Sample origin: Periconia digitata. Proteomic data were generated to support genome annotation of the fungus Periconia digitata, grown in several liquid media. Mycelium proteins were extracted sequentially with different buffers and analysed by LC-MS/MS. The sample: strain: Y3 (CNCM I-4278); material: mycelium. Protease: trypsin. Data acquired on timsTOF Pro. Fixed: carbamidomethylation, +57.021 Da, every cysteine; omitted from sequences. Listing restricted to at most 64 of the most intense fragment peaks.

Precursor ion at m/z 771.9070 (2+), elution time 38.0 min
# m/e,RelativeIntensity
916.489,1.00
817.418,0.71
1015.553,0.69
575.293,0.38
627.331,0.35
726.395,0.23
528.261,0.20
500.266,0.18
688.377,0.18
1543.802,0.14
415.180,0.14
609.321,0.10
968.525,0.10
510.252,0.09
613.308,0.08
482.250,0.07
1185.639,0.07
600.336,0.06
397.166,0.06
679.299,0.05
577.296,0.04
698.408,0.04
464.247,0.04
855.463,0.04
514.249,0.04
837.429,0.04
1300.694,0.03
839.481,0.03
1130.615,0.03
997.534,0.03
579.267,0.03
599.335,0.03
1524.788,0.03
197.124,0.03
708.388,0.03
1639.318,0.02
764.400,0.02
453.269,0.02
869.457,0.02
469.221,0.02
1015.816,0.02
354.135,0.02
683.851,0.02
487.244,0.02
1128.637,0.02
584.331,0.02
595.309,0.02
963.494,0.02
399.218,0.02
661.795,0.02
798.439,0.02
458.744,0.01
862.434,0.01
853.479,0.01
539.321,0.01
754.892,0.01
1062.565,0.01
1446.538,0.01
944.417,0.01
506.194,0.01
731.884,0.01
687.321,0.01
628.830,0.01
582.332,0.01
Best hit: ELDGLVVELPAMTR
Est. probability: 99%
Runners-up: none in contention
Modified residues: none
Molecular formula: C67H115N17O22S
Calculated mass: 1541.8123 Da
Mass error: -8.3 ppm
Explained intensity: 80%
Bonds covered: 7 of 13
Protein match: 2Fe-2S ferredoxin-type domain-containing protein (PDIGIT_LOCUS3100, A0A9W4U575)
Residues: 169-182
Measured neutral mass: 1541.799 Da
What each peak is:
- y8, 916.489
- y7, 817.418
- y9, 1015.553
- y5, 575.293
- b6, 627.331
- b7, 726.395
- b5, 528.261
- a5, 500.266
- y6, 688.377
- b4, 415.180
- b6-18, 609.321
- b9, 968.525
- b5-18, 510.252
- b4-18, 397.166
- a7, 698.408
- b8-18, 837.429
- y12, 1300.694
- y9-18, 997.534
- a6, 599.335
- b7-18, 708.388
- y10, 1128.637
- y11-18^2+, 584.331
- internal LDGL, 399.218
- y8^2+, 458.744